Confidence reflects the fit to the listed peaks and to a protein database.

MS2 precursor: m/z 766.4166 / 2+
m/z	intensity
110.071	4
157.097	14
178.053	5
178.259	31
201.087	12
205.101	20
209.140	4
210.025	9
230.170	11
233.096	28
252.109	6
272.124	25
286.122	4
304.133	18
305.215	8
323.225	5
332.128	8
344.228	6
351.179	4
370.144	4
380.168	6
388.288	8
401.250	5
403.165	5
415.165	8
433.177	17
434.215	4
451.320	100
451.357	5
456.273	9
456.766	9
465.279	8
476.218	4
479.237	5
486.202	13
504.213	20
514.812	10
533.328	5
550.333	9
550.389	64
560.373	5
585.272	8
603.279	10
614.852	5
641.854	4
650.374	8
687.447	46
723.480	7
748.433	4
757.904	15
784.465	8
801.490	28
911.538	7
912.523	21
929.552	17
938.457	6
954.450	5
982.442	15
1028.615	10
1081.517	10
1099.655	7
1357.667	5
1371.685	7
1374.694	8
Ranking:
1) TMAEAVQNHVK[TMTpro]: confident
Formula: C59[13C]7H111N17[15N]2O20S; Monoisotopic mass: 1530.8149 Da; Precursor error: +2.4 ppm; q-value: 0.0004; Precursor neutral mass: 1530.819 Da
Interpreted peaks: immonium H at 110.071 | int. AE at 201.087 | a(2) at 205.101 | b(2) at 233.096 | int. NH at 252.109 | int. AEA at 272.124 | b(3)-H2O at 286.122 | b(3) at 304.133 | intact tag at 305.215 | int. MAE at 332.128 | int. NHV at 351.179 | int. QNH at 380.168 | int. MAEA at 403.165 | b(4)-H2O at 415.165 | b(4) at 433.177 | y(1) at 451.320 | y(5)-NH3^2 at 456.766 | y(5)^2 at 465.279 | a(5) at 476.218 | int. VQNH at 479.237 | b(5)-H2O at 486.202 | b(5) at 504.213 | y(6)^2 at 514.812 | y(7)^2 at 550.333 | y(2) at 550.389 | b(6)-H2O at 585.272 | b(6) at 603.279 | y(8)^2 at 614.852 | y(9)-NH3^2 at 641.854 | y(9)^2 at 650.374 | y(3) at 687.447 | prec-NH3^2 at 757.904 | y(4)-NH3 at 784.465 | y(4) at 801.490 | y(5)-NH3 at 912.523 | y(5) at 929.552 | a(9) at 954.450 | b(9) at 982.442 | y(6) at 1028.615 | b(10) at 1081.517 | y(7) at 1099.655

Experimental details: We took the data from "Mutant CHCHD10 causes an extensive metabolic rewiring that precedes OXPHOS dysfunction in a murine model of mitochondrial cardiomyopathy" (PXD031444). The sample was prepared from Mus musculus. Experimental condition: material: heart. Digested with trypsin. The mass spectrometer used was Orbitrap Fusion Lumos, with HCD as the fragmentation method.